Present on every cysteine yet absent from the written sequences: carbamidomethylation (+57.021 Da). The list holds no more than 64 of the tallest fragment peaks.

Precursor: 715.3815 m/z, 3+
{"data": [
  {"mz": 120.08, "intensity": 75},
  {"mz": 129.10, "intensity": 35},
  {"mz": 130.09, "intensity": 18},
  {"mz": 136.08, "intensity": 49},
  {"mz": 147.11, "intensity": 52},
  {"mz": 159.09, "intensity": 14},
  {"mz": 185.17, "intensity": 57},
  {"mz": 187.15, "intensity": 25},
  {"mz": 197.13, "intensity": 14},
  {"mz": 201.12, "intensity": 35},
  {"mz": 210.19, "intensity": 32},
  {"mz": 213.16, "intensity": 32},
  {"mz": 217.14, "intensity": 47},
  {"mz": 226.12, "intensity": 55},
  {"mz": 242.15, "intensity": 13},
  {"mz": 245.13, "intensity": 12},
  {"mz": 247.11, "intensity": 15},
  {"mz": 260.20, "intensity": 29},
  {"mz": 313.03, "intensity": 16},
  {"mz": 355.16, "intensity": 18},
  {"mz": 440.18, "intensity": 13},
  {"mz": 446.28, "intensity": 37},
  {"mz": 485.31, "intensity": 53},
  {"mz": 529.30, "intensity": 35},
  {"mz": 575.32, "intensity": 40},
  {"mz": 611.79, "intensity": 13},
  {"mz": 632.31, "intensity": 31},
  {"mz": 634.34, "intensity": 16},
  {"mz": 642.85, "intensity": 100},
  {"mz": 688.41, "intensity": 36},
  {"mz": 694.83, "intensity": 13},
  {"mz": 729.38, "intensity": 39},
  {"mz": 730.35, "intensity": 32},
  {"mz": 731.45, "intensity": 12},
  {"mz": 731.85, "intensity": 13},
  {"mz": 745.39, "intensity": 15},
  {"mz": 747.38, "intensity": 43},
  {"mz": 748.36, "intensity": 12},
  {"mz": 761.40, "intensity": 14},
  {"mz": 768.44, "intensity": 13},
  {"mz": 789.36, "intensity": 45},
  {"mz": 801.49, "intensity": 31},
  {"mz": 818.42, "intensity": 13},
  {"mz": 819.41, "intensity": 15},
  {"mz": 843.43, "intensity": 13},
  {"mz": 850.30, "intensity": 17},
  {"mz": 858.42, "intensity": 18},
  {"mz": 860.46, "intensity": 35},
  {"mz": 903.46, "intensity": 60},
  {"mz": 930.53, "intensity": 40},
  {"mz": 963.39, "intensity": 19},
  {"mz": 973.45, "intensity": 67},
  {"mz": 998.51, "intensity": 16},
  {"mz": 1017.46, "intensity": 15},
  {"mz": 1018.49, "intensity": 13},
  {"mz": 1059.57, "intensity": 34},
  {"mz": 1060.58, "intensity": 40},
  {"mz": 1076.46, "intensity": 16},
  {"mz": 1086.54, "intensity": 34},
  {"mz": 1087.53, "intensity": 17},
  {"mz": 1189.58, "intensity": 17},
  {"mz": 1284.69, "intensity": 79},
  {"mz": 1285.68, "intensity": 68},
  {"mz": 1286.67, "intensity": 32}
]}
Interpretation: IVGEFSNLPQEELIEWIK (99%)
Intensity explained: 49%
Backbone bonds with an ion: 11 of 17
Protein match: Protein C-mannosyl-transferase DPY19L1 (DPY19L1, Q2PZI1)
Order not shown by the fragments: I1-V2, G3-N7, P9-Q10
Labelled peaks: 147.11 y(1), 260.20 y(2), 446.28 y(3), 575.32 y(4), 688.41 y(5), 801.49 y(6), 930.53 y(7), 1059.57 y(8), 1284.69 y(10), 642.85 y(10)²⁺, 213.16 b(2), 747.38 b(7), 860.46 b(8), 129.10 y(1)-H2O, 130.09 y(1)-NH3, 634.34 y(10)-NH3²⁺, 730.35 b(7)-NH3, 843.43 b(8)-NH3, 185.17 a(2), 226.12 int PQ, 355.16 int PQE, 120.08 imm(F), 159.09 imm(W), 1060.58 y(8) 13C

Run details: Species of origin: Homo sapiens. Peptides were fragmented with HCD.